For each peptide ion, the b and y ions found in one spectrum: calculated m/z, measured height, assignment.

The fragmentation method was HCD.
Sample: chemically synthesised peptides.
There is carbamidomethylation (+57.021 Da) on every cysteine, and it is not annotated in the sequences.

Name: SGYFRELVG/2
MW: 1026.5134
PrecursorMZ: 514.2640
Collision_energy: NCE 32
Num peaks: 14
145.061 12 b_2
175.108 26 y_2
306.150 2 b_5^2
308.124 8 b_3
370.672 8 b_6^2
427.214 4 b_7^2
573.336 13 y_5
611.294 10 b_5
720.404 54 y_6
740.336 58 b_6
853.420 100 b_7
883.467 20 y_7
940.489 9 y_8
952.489 2 b_8

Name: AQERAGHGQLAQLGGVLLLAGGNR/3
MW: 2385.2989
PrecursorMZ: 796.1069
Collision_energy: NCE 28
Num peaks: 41
175.119 6 y_1
200.103 3 b_2
346.183 3 y_3
375.686 3 b_7^2
403.205 17 y_4
404.196 3 b_8^2
468.226 41 b_9^2
474.242 21 y_5
485.247 2 b_4
524.768 40 b_10^2
556.284 2 b_5
560.286 47 b_11^2
587.326 27 y_6
613.305 4 b_6
624.316 100 b_12^2
634.378 2 y_13^2
680.858 52 b_13^2
700.410 28 y_7
709.368 19 b_14^2
737.879 27 b_15^2
750.364 11 b_7
787.413 40 b_16^2
807.386 3 b_8
813.494 38 y_8
843.955 27 b_17^2
900.497 12 b_18^2
912.562 8 y_9
935.444 6 b_9
957.039 10 b_19^2
969.584 20 y_10
992.558 6 b_20^2
1026.605 78 y_11
1048.528 7 b_10
1094.109 1 y_22^2
1119.565 12 b_11
1139.690 34 y_12
1247.624 3 b_12
1267.748 17 y_13
1338.785 8 y_14
1360.708 1 b_13
1451.869 2 y_15

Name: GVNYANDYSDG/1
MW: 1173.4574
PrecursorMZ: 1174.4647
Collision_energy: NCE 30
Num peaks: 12
157.097 20 b_2
191.066 5 y_2
271.140 100 b_3
434.203 32 b_4
441.162 10 y_4
505.241 18 b_5
619.283 7 b_6
670.231 6 y_6
734.310 8 b_7
741.269 8 y_7
897.374 6 b_8
904.332 8 y_8

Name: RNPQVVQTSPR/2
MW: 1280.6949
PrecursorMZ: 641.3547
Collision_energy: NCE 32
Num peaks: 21
175.119 53 y_1
271.151 46 b_2
272.172 20 y_2
298.169 4 b_5^2
347.703 5 b_6^2
359.204 7 y_3
460.251 5 y_4
462.257 4 b_8^2
496.263 8 b_4
506.283 15 y_9^2
563.304 3 y_10^2
588.310 13 y_5
595.331 21 b_5
687.378 15 y_6
694.399 29 b_6
786.447 10 y_7
914.505 4 y_8
923.506 15 b_8
1010.538 43 b_9
1011.558 100 y_9
1125.601 63 y_10

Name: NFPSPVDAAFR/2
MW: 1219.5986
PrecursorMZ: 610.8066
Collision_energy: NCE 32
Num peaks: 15
175.119 4 y_1
262.119 14 b_2
322.187 2 y_2
359.171 5 b_3
388.208 69 y_7^2
393.224 3 y_3
431.725 10 y_8^2
464.262 22 y_4
480.251 22 y_9^2
553.785 2 y_10^2
579.289 22 y_5
678.357 9 y_6
775.410 60 y_7
862.442 22 y_8
959.495 100 y_9

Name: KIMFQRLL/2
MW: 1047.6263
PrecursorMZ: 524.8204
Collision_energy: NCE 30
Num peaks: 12
132.102 2 y_1
242.186 10 b_2
373.227 4 b_3
401.287 3 y_3
402.731 4 b_6^2
459.273 5 b_7^2
520.295 1 b_4
529.346 10 y_4
648.354 1 b_5
676.414 25 y_5
807.455 100 y_6
920.539 40 y_7

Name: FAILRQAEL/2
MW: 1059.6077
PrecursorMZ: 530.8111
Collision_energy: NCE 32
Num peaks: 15
132.102 24 y_1
219.113 68 b_2
261.145 2 y_2
332.197 12 b_3
365.216 3 y_6^2
400.742 2 b_7^2
421.758 2 y_7^2
460.240 1 y_4
601.382 10 b_5
616.341 37 y_5
729.441 92 b_6
800.478 23 b_7
842.509 100 y_7
913.547 41 y_8
929.520 31 b_8

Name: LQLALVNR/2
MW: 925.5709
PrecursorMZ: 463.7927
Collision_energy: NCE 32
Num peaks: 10
175.119 7 y_1
242.150 47 b_2
289.162 5 y_2
355.234 5 b_3
388.230 13 y_3
426.271 1 b_4
501.314 19 y_4
572.352 48 y_5
685.436 100 y_6
813.494 5 y_7

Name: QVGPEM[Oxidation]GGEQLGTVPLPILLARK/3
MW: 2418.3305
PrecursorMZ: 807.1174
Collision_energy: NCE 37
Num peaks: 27
147.113 2 y_1
228.134 5 b_2
285.156 2 b_3
303.214 2 y_2
374.251 5 y_3
382.208 2 b_4
405.782 21 y_7^2
462.324 2 y_8^2
487.335 7 y_4
510.850 3 y_9^2
511.251 4 b_5
600.419 17 y_5
658.286 4 b_6
713.503 6 y_6
715.308 1 b_7
772.329 4 b_8
810.556 53 y_7
901.372 7 b_9
923.640 6 y_8
1020.693 100 y_9
1029.431 11 b_10
1119.761 7 y_10
1142.515 1 b_11
1199.536 1 b_12
1220.809 4 y_11
1277.830 10 y_12
1390.914 2 y_13

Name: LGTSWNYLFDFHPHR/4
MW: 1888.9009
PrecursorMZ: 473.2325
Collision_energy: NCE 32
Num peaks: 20
171.113 5 b_2
175.119 18 y_1
205.119 1 y_3^2
272.160 2 b_3
273.648 10 y_4^2
312.178 5 y_2
347.183 18 y_5^2
404.696 17 y_6^2
409.231 100 y_3
478.230 60 y_7^2
534.772 20 y_8^2
545.272 1 b_5
546.290 17 y_4
616.304 6 y_9^2
659.315 5 b_6
693.358 17 y_5
808.385 19 y_6
822.378 1 b_7
955.453 14 y_7
1068.537 3 y_8

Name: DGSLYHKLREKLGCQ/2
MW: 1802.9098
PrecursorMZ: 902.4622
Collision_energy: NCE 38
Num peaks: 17
147.076 100 y_1
173.056 15 b_2
260.088 72 b_3
307.107 22 y_2
373.172 13 b_4
634.848 23 y_10^2
664.359 19 b_11^2
673.294 27 b_6
716.380 12 y_11^2
749.412 11 b_13^2
801.389 12 b_7
829.428 8 b_14^2
890.451 20 y_7
1003.535 44 y_8
1131.630 55 y_9
1268.689 37 y_10
1431.753 14 y_11